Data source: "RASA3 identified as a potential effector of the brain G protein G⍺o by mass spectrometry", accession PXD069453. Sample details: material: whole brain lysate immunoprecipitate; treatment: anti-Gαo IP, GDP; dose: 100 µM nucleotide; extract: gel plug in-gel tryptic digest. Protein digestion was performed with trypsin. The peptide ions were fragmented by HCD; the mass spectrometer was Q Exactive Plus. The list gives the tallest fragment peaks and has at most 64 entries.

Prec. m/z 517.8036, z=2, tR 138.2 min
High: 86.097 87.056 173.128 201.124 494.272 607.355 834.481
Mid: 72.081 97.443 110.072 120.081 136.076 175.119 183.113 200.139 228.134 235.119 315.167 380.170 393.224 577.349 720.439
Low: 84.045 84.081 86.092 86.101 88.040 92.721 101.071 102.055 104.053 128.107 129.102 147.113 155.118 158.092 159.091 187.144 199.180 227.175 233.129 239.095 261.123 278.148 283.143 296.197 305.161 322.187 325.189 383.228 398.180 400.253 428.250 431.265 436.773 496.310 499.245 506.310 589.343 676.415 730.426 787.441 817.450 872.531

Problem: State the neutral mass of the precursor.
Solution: It is 1033.593 Da, since (m/z − 1.00728) × 2 gives that value.

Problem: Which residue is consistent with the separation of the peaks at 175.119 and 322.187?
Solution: Measured gap 147.068 versus residue mass 147.068: a match to phenylalanine (F).

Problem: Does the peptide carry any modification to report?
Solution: None.

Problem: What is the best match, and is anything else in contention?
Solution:
  SLNILTAFR (99%)

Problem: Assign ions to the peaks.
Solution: imm. L/I 86.097 | imm. N 87.056 | imm. F 120.081 | y1-17 158.092 | a2 173.128 | y1 175.119 | b2-18 183.113 | internal IL-28 199.180 | internal LN-28 200.139 | b2 201.124 | internal IL 227.175 | internal LN 228.134 | y2-17 305.161 | b3 315.167 | y2 322.187 | y3 393.224 | a4 400.253 | b4 428.250 | y4 494.272 | y5-18 589.343 | y5 607.355 | y6 720.439 | y7-17 817.450 | y7 834.481

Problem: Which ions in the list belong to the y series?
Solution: y1, y2, y3, y4, y5, y6 and y7.

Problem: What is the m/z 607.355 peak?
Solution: m/z 607.355 is identified as y5, representing the last 5 residues (LTAFR), charge 1+.